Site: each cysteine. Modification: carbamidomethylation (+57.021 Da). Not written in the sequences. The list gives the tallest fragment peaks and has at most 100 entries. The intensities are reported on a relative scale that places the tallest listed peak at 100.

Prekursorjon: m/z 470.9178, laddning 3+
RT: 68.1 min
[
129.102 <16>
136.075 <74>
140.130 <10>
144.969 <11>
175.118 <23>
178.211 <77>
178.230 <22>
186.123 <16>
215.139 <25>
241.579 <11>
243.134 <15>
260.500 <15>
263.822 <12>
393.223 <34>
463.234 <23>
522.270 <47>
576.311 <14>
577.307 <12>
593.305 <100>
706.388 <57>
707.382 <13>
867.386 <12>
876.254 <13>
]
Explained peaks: 175.118 y1 | 393.223 y3 | 522.270 y4 | 593.305 y5 | 706.388 y6 | 243.134 b2 | 215.139 a2 | 576.311 internal LYGK[GG] | 136.075 imm(Y)
Peptide: ELYGK[GG]IAEAFR
Confidence: very strong
Modified residues: a diglycine remnant of ubiquitin on K5 | Precursor error: +0.9 ppm | Matched intensity: 59% | Bond coverage: 6 of 10 | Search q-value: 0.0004 | Protein match: PDZ domain-containing protein GIPC1 (GIPC1, O14908) | Position in protein: 81-91 | Taxon: Homo sapiens | Observed mass: 1409.732 Da | Residues the ladder does not order: E1-L2, Y3-K5, A9-F10

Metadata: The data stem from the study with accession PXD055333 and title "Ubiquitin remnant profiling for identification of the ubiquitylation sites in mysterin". This sample is of Homo sapiens origin. Recorded for this sample: strain: HEK293T; material: cells; genotype: mysterin ATPase mutant (K2426A/K2775A) overexpression; extract: K-ε-GG ubiquitin remnant peptide enrichment. The proteins underwent trypsin digestion. The peptide ions were fragmented by HCD; the mass spectrometer was Orbitrap Fusion Lumos.